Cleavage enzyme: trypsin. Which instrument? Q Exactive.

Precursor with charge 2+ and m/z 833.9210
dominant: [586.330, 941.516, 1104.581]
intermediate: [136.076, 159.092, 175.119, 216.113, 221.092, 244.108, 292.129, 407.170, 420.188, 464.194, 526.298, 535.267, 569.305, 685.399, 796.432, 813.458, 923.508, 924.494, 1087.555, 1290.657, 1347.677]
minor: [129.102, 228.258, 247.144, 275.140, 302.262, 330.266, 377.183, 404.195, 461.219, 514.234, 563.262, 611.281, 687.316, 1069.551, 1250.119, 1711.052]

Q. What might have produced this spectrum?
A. {"YGVGWYQQVPGSGLR": "99%"}

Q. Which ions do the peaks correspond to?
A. 136.076 imm(Y); 159.092 imm(W); 175.119 y1; 216.113 internal GW-CO; 221.092 b2; 244.108 internal GW; 292.129 internal YQ; 377.183 b4; 407.170 internal GWY; 420.188 internal YQQ; 535.267 a5; 563.262 b5; 569.305 y6-NH3; 586.330 y6; 685.399 y7; 796.432 y8-NH3; 813.458 y8; 923.508 y9-H2O; 924.494 y9-NH3; 941.516 y9; 1087.555 y10-NH3; 1104.581 y10; 1290.657 y11; 1347.677 y12

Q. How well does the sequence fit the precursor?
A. Theory gives m/z 833.9204; the error is then +0.7 ppm.

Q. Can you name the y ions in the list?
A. y1, y6, y7, y8, y9, y10, y11 and y12.